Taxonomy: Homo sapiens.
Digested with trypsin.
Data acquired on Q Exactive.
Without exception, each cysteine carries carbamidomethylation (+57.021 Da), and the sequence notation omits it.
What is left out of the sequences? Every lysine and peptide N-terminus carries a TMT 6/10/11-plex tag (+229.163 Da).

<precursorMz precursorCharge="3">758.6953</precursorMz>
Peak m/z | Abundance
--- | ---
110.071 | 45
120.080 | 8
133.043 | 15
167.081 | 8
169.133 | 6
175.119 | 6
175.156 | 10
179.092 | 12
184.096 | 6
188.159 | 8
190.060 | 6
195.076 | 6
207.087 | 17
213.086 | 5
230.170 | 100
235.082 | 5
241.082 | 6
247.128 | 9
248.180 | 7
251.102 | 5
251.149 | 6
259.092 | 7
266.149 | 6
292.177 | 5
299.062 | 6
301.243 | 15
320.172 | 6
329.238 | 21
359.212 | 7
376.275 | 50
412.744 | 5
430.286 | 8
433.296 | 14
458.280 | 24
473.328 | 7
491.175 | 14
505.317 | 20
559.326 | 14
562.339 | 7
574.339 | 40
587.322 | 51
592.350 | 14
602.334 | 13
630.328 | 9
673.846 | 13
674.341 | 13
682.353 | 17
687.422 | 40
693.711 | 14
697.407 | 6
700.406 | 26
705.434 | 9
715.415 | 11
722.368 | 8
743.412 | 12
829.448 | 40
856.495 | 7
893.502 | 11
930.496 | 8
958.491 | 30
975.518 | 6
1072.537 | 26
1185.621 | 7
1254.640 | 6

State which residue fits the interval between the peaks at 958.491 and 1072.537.
A difference of 114.046 is observed; it matches asparagine (N), residue mass 114.043.

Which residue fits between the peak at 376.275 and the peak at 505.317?
A gap of 129.042 fits glutamate (E), residue mass 129.043.

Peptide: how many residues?
Number of residues: 14.

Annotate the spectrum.
110.07 (immonium H), 230.17 (intact tag), 241.08 (int(EE-H2O)), 251.15 (int(HL)), 259.09 (int(EE)), 301.24 (a1), 329.24 (b1), 376.28 (y1), 412.74 (y5-H3PO4 2+), 430.29 (a2), 458.28 (b2), 505.32 (y2), 559.33 (a3), 574.34 (y3-H3PO4), 587.32 (b3), 687.42 (y4-H3PO4), 700.41 (b4), 829.45 (b5), 930.50 (a6), 958.49 (b6), 1072.54 (b7), 1185.62 (b8), 1254.64 (b9-H3PO4)

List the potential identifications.
VEELEENIS(+79.97)HLS(+79.97)EK (0.99)